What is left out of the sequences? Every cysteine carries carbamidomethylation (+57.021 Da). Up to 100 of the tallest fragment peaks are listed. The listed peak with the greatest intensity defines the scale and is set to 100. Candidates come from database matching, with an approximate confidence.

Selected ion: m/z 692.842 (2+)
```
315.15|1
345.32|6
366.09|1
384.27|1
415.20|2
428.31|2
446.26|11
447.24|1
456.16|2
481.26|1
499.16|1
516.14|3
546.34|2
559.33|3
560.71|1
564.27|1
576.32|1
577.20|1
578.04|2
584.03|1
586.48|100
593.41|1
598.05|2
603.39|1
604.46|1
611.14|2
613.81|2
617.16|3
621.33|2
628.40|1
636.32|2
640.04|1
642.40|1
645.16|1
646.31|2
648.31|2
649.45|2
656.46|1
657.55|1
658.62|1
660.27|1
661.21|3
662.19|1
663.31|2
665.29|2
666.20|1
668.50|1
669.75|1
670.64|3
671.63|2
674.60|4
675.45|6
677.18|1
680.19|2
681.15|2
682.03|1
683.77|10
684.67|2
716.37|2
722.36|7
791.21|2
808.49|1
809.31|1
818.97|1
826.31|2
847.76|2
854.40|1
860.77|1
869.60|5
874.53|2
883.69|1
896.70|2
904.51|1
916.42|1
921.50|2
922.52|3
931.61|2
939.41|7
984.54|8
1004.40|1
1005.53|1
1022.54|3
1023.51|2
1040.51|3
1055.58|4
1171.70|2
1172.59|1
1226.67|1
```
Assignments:
m/z 345.32: y3
m/z 446.26: y4
m/z 559.33: y5
m/z 722.36: y6
m/z 869.60: y7
m/z 984.54: y8
m/z 1055.58: y9
m/z 516.14: b6
m/z 939.41: b9
m/z 1040.51: b10
m/z 922.52: b9-NH3
m/z 1022.54: b10-H2O
m/z 683.77: precursor-H2O++
m/z 447.24: y4 isotope
Proposed peptide: TGGNADFYITPTK
Estimated confidence: 99%
Alternative assignments: none found
Calculated mass: 1383.6670 Da
Protein match: UDP-N-acetylenolpyruvoylglucosamine reductase (murB, A6QF47)
Protein positions: 33-45
Taxon: Staphylococcus aureus
Neutral mass: 1383.669 Da
Order not shown by the fragments: T1-N4, P11-K13

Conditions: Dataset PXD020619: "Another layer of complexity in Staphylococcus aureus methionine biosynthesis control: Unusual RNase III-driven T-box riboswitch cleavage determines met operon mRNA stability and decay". Organism(s): Staphylococcus aureus subsp. aureus str. Newman. The sample: strain: Newman; material: cells; medium: chemically defined medium without methionine; treatment: methionine addition after methionine deprivation; dose: 10 mM methionine; time: 240 min after methionine addition; method: Orbitrap Elite, label-free. The peptides come from proteins digested with trypsin. Fragmentation: CID. Fragment tolerance: 0.5 m/z.